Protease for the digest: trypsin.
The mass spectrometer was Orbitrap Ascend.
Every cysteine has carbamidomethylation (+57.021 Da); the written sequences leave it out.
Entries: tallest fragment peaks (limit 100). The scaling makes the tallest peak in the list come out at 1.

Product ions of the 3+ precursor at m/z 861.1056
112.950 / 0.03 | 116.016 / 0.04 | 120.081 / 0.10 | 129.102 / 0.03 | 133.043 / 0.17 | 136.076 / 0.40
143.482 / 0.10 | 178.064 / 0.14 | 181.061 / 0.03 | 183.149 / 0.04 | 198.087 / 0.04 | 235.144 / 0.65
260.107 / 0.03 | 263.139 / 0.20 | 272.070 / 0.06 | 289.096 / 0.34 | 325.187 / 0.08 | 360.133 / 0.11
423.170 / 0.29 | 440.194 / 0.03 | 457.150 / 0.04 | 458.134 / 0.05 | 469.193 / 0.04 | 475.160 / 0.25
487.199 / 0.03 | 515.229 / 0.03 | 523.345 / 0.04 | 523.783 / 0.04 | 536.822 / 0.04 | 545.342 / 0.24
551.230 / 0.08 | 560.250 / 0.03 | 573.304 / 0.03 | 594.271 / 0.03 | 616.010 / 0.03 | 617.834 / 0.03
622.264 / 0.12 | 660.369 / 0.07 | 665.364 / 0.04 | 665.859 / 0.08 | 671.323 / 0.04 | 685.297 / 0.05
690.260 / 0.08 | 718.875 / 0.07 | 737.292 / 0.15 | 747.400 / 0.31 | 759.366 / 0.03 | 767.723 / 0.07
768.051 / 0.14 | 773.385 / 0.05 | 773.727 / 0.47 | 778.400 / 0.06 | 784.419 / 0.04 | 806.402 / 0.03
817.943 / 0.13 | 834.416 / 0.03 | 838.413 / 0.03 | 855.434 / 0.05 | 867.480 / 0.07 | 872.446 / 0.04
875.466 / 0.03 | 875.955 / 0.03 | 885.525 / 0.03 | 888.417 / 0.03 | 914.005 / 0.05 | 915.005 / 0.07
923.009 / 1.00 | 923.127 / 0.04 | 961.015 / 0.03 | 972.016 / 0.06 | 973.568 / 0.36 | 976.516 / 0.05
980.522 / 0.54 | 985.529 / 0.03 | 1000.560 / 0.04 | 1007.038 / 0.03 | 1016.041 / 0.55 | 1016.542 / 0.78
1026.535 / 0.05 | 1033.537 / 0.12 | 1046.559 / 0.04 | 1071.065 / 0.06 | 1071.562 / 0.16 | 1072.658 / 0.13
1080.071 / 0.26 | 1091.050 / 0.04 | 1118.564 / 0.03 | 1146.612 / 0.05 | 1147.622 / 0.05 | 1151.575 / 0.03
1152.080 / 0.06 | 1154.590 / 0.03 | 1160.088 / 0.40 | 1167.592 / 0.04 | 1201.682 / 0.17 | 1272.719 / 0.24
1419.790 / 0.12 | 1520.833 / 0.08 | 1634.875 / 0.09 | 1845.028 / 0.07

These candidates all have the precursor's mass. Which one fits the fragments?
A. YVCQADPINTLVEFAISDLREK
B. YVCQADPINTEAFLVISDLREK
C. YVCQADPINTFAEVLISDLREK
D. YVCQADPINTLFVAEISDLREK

Candidate C: YVCQADPINTFAEVLISDLREK. Looking at matched b and y ions, we get 18 for A, 19 for B, 22 for C and 18 for D.

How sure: secure, 99%
Peak annotations: 120.081 -> Imm-F, 129.102 -> y1-H2O, 133.043 -> Imm-C(cam), 136.076 -> Imm-Y, 235.144 -> a2, 260.107 -> VC internal, 263.139 -> b2, 289.096 -> CQ internal, 325.187 -> PIN internal, 360.133 -> CQA internal, 423.170 -> b3, 475.160 -> CQAD internal, 536.822 -> y9²⁺, 545.342 -> y4, 551.230 -> b4, 573.304 -> PINTF internal, 594.271 -> a5, 622.264 -> b5, 660.369 -> y5, 737.292 -> b6, 747.400 -> y6, 773.727 -> y20³⁺, 817.943 -> y14²⁺, 855.434 -> precursor-NH3³⁺, 914.005 -> y16-H2O²⁺, 923.009 -> y16²⁺, 972.016 -> y17-NH3²⁺, 973.568 -> y8, 980.522 -> y17²⁺, 1007.038 -> y18-H2O²⁺, 1016.041 -> y18²⁺, 1016.542 -> y18²⁺ isotope, 1071.065 -> y19-H2O²⁺, 1071.562 -> y19-NH3²⁺, 1080.071 -> y19²⁺, 1151.575 -> y20-NH3²⁺, 1152.080 -> y20-NH3²⁺ isotope, 1160.088 -> y20²⁺, 1201.682 -> y10, 1272.719 -> y11, 1419.790 -> y12, 1520.833 -> y13, 1634.875 -> y14, 1845.028 -> y16